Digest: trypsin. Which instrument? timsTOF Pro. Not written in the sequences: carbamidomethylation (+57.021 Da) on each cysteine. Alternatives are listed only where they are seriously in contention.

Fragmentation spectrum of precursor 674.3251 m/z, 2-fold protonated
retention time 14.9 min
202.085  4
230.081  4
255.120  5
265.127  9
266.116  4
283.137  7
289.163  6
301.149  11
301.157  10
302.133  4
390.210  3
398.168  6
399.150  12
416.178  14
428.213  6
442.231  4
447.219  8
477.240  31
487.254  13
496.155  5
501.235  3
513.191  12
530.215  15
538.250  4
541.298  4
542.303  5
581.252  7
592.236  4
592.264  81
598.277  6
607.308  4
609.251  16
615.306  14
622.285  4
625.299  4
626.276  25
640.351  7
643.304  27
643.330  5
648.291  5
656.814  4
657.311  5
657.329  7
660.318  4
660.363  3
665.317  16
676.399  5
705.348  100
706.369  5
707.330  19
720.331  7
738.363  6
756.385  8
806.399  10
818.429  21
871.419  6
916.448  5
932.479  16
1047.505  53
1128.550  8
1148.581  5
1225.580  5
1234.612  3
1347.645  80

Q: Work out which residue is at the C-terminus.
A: Arginine, i.e. R.

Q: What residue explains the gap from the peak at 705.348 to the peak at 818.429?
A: That is a gap of 113.081, so it matches leucine or isoleucine (L/I) (residue mass 113.084).

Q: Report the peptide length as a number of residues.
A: Length: 12 residues.

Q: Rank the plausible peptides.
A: NSVDNLLN(deam)STNR
Match confidence: 99%

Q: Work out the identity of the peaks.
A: y6 at 705.348; y5 at 592.264; p at 1347.645; y9 at 1047.505; y4 at 477.240; b6 at 643.304; b6-NH3 at 626.276; y7 at 818.429; y8 at 932.479; p-H2O 2+ at 665.317; b5 at 530.215; a6 at 615.306; b4 at 416.178; b5-NH3 at 513.191; b4-NH3 at 399.150; b3 at 301.149; b7 at 756.385; y10-H2O at 1128.550; b3-H2O at 283.137; b4-H2O at 398.168; b8 at 871.419; y2 at 289.163; int(VDNL) at 442.231; b2 at 202.085; int(SVD) at 302.133; b6-H2O at 625.299; y3 at 390.210

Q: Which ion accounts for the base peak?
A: The peak at m/z 705.348 is assigned to y6, which represents the last 6 residues (LNSTNR), charge 1+.

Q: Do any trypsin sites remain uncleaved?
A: It has none.